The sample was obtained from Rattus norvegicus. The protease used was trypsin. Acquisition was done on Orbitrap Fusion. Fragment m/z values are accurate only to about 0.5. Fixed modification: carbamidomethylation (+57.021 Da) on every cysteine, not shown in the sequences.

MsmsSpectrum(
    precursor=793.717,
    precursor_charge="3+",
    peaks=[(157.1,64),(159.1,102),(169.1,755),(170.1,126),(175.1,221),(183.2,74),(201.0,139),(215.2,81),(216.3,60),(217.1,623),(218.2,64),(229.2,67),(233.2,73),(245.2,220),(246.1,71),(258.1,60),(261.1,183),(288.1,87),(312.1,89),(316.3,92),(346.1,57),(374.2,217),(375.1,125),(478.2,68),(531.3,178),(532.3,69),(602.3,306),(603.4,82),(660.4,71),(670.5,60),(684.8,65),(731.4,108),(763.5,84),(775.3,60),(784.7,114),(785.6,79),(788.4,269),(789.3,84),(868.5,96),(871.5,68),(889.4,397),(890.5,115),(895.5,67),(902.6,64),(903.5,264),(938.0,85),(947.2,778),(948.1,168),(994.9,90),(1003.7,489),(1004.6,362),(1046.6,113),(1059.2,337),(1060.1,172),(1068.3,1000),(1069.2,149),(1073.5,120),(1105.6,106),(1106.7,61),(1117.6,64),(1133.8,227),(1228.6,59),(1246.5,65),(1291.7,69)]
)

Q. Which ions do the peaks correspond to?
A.
m/z 175.1: y1+
m/z 288.1: y2+
m/z 531.3: y5+
m/z 602.3: y6+
m/z 731.4: y7+
m/z 788.4: y8+
m/z 889.4: y9+
m/z 1105.6: y11+
m/z 903.5: y17++
m/z 947.2: y18++
m/z 1003.7: y19++
m/z 1068.3: y20++
m/z 1133.8: y21++
m/z 245.2: b2+
m/z 374.2: b3+
m/z 902.6: b8+
m/z 1046.6: b20++
m/z 157.1: y1-H2O+
m/z 871.5: y9-H2O+
m/z 938.0: y18-H2O++
m/z 1059.2: y20-H2O++
m/z 217.1: a2+
m/z 346.1: a3+
m/z 1117.6: a10+
m/z 532.3: y5+ 13C
m/z 603.4: y6+ 13C
m/z 789.3: y8+ 13C
m/z 890.5: y9+ 13C
m/z 1106.7: y11+ 13C

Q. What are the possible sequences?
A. LMELSATRENETDTGEAGVSLR
Confidence: secure, 99%

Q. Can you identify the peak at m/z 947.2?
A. That's y18++ at m/z 947.2, in other words the last 18 residues (SATRENETDTGEAGVSLR), charge 2+.

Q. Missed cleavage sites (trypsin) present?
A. Missed sites: 1, after R8.

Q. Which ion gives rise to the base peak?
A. m/z 1068.3 is y20++: the last 20 residues (ELSATRENETDTGEAGVSLR), charge 2+.

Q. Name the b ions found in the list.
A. b2, b3, b8 and b20.